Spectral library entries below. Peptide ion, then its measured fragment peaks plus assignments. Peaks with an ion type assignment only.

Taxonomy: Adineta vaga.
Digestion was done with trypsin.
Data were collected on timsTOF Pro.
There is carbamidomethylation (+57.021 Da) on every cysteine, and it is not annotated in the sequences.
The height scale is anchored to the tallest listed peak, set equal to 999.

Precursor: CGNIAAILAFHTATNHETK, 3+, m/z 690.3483
315.077 : 74 b3-NH3, 332.103 : 393 b3, 369.250 : 42 int(IAAI), 377.205 : 47 y3, 417.191 : 147 a4, 445.194 : 62 b4, 499.200 : 89 b5-NH3, 519.754 : 71 y9 2+, 593.286 : 135 y10 2+, 628.305 : 41 y5
683.323 : 54 b7-NH3, 700.343 : 43 b7, 800.394 : 139 y7, 883.435 : 64 y8-H2O, 901.441 : 211 y8, 1038.507 : 156 y9, 1167.548 : 45 y10-H2O, 1185.567 : 106 y10, 1256.599 : 156 y11, 1351.698 : 54 y12-H2O
1369.687 : 481 y12, 1482.772 : 272 y13, 1535.804 : 64 y14-H2O, 1553.819 : 488 y14, 1606.836 : 236 y15-H2O, 1624.845 : 999 y15, 1737.923 : 323 y16, 1851.967 : 207 y17, 1908.990 : 110 y18, 2069.028 : 327 prec
Probability correct: 0.99

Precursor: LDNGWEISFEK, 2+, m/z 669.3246
229.118 : 73 b2, 276.156 : 52 y2, 358.150 : 42 int(NGW), 373.150 : 40 int(GWE), 400.190 : 72 b4, 423.226 : 213 y3, 487.198 : 56 int(NGWE), 510.257 : 569 y4, 623.342 : 622 y5, 687.307 : 67 a6
697.287 : 155 b6-H2O, 698.273 : 42 b6-NH3, 715.308 : 73 b6, 734.373 : 104 y6-H2O, 752.385 : 999 y6, 828.383 : 48 b7, 938.461 : 442 y7, 995.483 : 559 y8, 1091.521 : 55 y9-H2O, 1092.501 : 94 y9-NH3
1109.528 : 190 y9, 1206.534 : 115 y10-H2O, 1224.552 : 421 y10
Probability correct: 0.99

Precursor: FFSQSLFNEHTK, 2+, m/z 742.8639
267.150 : 387 a2, 364.172 : 44 b3-H2O, 367.209 : 41 y3-H2O, 385.221 : 102 y3, 416.214 : 44 int(SQSL), 482.197 : 46 int(NEHT), 492.227 : 43 b4-H2O, 510.236 : 143 b4, 514.263 : 75 y4, 543.267 : 52 y9-H2O 2+
552.282 : 42 y9 2+, 579.251 : 49 b5-H2O, 597.269 : 98 b5, 628.307 : 346 y5, 660.327 : 57 y11-H2O 2+, 757.372 : 89 y6-H2O, 775.374 : 630 y6, 888.456 : 277 y7, 975.489 : 741 y8, 1085.533 : 152 y9-H2O
1103.545 : 213 y9, 1172.566 : 118 y10-H2O, 1190.583 : 999 y10, 1337.647 : 251 y11, 1484.727 : 541 prec
Probability correct: 0.99

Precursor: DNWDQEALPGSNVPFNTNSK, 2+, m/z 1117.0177
430.174 : 69 int(WDQ), 449.242 : 34 y4, 531.186 : 86 b4, 563.273 : 52 y5, 631.311 : 77 y12 2+, 642.216 : 48 b5-NH3, 659.239 : 48 b5, 770.267 : 75 b6-H2O, 771.252 : 77 b6-NH3, 788.285 : 243 b6
790.385 : 33 y7-NH3, 807.399 : 999 y7, 831.330 : 58 a7, 842.292 : 163 b7-NH3, 859.322 : 572 b7, 906.474 : 35 y8, 944.416 : 118 a8, 955.380 : 393 b8-NH3, 972.404 : 979 b8, 1002.471 : 39 y18 2+
1020.510 : 52 y9, 1107.537 : 31 y10, 1146.563 : 31 y11-H2O, 1164.581 : 31 y11, 1261.615 : 575 y12, 1262.619 : 670 y12 M+1, 1374.706 : 31 y13, 1426.625 : 142 b13
Probability correct: 0.99